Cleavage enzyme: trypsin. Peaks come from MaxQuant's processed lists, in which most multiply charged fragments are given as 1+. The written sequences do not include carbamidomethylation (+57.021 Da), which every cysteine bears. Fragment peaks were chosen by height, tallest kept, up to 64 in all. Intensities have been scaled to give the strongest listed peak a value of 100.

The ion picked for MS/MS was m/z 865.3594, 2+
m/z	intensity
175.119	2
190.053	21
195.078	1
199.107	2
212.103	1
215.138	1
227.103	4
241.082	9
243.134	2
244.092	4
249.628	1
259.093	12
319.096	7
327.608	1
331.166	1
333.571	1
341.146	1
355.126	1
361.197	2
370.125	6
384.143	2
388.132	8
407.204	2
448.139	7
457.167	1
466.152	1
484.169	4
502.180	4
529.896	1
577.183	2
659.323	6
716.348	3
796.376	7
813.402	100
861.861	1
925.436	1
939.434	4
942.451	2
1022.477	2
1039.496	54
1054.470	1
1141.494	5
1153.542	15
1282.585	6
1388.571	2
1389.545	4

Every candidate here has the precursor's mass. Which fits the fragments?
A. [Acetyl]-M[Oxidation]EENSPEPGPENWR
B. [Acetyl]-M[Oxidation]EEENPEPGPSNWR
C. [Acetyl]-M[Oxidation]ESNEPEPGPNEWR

B, peptide [Acetyl]-M[Oxidation]EEENPEPGPSNWR. b and y ions matched in the spectrum: 6 for A, 14 for B and 4 for C.

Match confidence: 99%
Peak annotations: y1 (175.119); b1 (190.053); int. PE-CO (199.107); int. NP (212.103); int. PE (227.103); int. EE-H2O (241.082); int. EN (244.092); int. EE (259.093); b2 (319.096); int. ENP (341.146); y2 (361.197); int. EEE-H2O (370.125); b3-CH4SO (384.143); int. EEE (388.132); y7²⁺ (407.204); b3 (448.139); int. EEEN (502.180); b4 (577.183); y5 (659.323); y6 (716.348); y7-NH3 (796.376); y7 (813.402); y8 (942.451); y9-NH3 (1022.477); y9 (1039.496); y10 (1153.542); y11 (1282.585)